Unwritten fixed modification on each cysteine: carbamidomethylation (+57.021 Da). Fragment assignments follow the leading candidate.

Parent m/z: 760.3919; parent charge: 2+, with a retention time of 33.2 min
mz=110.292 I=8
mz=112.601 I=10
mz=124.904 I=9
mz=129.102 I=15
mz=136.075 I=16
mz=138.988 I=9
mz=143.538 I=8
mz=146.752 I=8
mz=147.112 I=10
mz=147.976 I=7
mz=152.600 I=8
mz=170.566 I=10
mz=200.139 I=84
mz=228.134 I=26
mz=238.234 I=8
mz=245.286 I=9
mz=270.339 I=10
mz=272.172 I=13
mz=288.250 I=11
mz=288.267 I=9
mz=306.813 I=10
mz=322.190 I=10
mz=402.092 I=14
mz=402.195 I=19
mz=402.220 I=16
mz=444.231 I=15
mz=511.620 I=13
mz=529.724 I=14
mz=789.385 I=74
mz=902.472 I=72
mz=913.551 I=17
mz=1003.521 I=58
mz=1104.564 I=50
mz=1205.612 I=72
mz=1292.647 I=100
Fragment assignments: 200.139 -> a2, 228.134 -> b2, 272.172 -> y2, 789.385 -> y7, 902.472 -> y8, 1003.521 -> y9, 1104.564 -> y10, 1205.612 -> y11, 1292.647 -> y12
Top hit: NLSTTTLNTSSQPR (0.90)
Calculated mass: 1518.7638 Da
Bonds covered: 7 of 13
Order taken from the database: N1-L2, N8-Q12, P13-R14

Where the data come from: The sample was sourced from Schistosoma mansoni. Sample conditions: material: esophageal fragment of adult worm; time: adult, 45 days after mouse infection. The peptides come from proteins digested with trypsin. The instrument was Q Exactive HF.